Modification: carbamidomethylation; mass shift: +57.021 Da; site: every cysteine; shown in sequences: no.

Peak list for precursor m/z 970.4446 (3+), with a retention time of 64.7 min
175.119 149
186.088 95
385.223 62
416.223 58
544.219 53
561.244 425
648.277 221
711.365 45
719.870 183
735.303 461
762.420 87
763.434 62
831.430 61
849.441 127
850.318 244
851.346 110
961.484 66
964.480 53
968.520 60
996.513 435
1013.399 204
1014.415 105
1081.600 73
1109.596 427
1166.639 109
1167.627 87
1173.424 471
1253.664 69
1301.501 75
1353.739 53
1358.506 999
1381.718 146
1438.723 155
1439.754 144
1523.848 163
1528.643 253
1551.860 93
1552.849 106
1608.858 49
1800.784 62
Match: RLDLTYSFLGSQGIGQCYDSSPCER - very strong
Elemental formula: C123H189N35O43S2 | Mass error: -0.0 ppm | Taxon: Homo sapiens | Precursor neutral mass: 2908.312 Da | Order taken from the database: R1-D3, L4-Y6, Y18-D19, P22-E24
Ions assigned: y1 = 175.119, int. QG = 186.088, b3 = 385.223, b7-H2O 2+ = 416.223, y4-NH3 = 544.219, y4 = 561.244, y5 = 648.277, b13-NH3 2+ = 711.365, b13 2+ = 719.870, y6 = 735.303, b6 = 762.420, b7-H2O = 831.430, b7 = 849.441, a8 = 968.520, b8 = 996.513, y8 = 1013.399, a9 = 1081.600, b9 = 1109.596, b10 = 1166.639, y9 = 1173.424, b11 = 1253.664, y10 = 1301.501, y11 = 1358.506, b12 = 1381.718, b13 = 1438.723, y13 = 1528.643, b15 = 1608.858

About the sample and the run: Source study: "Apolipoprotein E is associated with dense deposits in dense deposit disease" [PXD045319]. The sample is from Homo sapiens. The sample: material: laser-microdissected glomeruli (FFPE kidney biopsy); clinical group: C3 glomerulonephritis. Proteins were subjected to digestion with trypsin.